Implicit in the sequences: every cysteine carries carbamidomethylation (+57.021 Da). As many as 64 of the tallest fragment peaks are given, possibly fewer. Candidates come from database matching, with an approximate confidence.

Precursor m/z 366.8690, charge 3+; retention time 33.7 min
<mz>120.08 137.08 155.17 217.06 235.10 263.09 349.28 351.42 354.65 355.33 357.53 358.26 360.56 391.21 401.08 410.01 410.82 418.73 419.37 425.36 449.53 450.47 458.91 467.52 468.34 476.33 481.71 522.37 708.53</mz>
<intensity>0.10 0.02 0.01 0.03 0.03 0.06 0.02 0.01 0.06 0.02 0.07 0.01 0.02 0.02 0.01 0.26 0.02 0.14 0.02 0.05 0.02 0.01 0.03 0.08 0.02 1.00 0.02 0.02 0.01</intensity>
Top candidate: FDQFK[Label:13C(6)15N(2)]GNVK[Label:13C(6)15N(2)]
Chance of being right: 99%
Mods: a heavy SILAC label on K5 and a heavy SILAC label on K9 | Molecular formula: C38[13C]12H75N9[15N]4O14 | Explained intensity: 78% | Cleavages seen: 4 of 8 | Protein: UPF0337 protein SAV1625 (SAV1625, Q99TM4) | Species: Staphylococcus aureus | Measured neutral mass: 1097.585 Da
Ion assignments: y(8)^2 (476.33), y(7)-H2O^2 (410.01), y(7)^2 (418.73), imm(F) (120.08), b(2) (263.09), y(6)^2 (354.65), y(4) (425.36), a(2) (235.10), y(1)-H2O (137.08), y(6) (708.53)

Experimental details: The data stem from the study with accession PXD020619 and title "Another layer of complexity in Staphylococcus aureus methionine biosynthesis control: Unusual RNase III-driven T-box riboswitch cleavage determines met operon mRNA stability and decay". Taxon: Staphylococcus aureus subsp. aureus str. Newman. The proteins had been digested by trypsin. The spectra were recorded with CID fragmentation. Fragments were measured at unit resolution, so match them within 0.5 m/z.